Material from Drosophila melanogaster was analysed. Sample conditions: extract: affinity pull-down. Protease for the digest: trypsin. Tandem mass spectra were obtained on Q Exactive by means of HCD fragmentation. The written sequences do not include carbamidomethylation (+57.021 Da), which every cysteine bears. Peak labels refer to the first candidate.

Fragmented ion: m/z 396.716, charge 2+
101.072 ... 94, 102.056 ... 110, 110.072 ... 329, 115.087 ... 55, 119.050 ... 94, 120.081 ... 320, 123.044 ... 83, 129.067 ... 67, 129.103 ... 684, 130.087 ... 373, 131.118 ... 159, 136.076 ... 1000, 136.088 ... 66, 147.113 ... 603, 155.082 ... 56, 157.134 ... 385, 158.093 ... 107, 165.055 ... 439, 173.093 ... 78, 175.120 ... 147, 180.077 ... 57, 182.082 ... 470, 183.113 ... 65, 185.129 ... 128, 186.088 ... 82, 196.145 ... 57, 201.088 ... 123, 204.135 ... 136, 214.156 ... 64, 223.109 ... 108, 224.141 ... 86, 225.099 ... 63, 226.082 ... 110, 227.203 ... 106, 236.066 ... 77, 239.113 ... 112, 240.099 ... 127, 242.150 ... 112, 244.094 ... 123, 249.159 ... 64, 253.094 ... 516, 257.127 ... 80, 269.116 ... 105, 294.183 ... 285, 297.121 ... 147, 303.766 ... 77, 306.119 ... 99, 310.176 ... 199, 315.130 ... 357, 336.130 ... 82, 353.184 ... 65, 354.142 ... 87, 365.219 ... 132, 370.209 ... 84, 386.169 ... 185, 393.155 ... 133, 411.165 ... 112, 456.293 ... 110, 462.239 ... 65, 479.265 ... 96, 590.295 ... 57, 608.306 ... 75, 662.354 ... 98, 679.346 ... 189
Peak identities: 147.113 (y1+ +K), 294.183 (y2+ +F), 365.219 (y3+ +A), 479.265 (y4+ +N), 608.306 (y5+ +E), 679.346 (y6+ +A), 185.129 (b2+ +LA), 129.103 (y1-H2O+), 130.087 (y1-NH3+), 462.239 (y4-NH3+), 590.295 (y5-H2O+), 157.134 (a2+), 297.121 (int(AEN-H2O)), 315.130 (int(AEN)), 386.169 (int(AENA)), 102.056 (imm E), 120.081 (imm F)
Peptide matches:
- LAENAFK (prob. 99%)
Elemental formula: C36H57N9O11
Protein: Ornithine aminotransferase, mitochondrial (Oat, Q9VW26)
Position in protein: 339-345
Neutral mass: 791.417 Da
Stretches of unproven order: none